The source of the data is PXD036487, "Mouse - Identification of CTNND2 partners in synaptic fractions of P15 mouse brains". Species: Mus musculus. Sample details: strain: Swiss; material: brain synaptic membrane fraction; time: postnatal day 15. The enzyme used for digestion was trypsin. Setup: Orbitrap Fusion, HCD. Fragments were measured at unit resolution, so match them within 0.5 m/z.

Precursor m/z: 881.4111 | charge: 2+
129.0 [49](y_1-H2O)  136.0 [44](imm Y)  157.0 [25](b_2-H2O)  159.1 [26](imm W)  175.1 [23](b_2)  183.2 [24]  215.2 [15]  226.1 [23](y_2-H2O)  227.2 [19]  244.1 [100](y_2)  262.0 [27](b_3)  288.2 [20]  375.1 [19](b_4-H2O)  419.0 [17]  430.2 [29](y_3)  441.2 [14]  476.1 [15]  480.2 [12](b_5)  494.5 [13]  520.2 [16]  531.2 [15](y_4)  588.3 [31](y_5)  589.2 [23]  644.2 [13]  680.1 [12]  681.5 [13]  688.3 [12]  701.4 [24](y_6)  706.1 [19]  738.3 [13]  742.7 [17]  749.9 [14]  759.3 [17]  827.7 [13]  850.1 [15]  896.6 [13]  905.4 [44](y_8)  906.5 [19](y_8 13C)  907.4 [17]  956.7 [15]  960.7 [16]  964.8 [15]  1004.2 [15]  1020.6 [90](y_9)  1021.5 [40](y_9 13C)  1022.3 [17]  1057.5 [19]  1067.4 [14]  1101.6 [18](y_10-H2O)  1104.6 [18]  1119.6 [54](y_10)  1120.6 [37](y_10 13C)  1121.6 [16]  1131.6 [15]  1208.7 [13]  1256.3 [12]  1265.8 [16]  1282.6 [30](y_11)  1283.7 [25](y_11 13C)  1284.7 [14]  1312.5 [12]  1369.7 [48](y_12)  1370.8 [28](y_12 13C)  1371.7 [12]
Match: SSSMSYVDGFIGTWPK
Conf.: 99%
Could also be: nothing close
Calculated monoisotopic mass: 1760.8080 Da
Mass error: -0.2 ppm
Matched intensity: 59%
Bond coverage: 12 of 15
Species: Mus musculus
Precursor neutral mass: 1760.808 Da
Order not shown by the fragments: G9-F10, P15-K16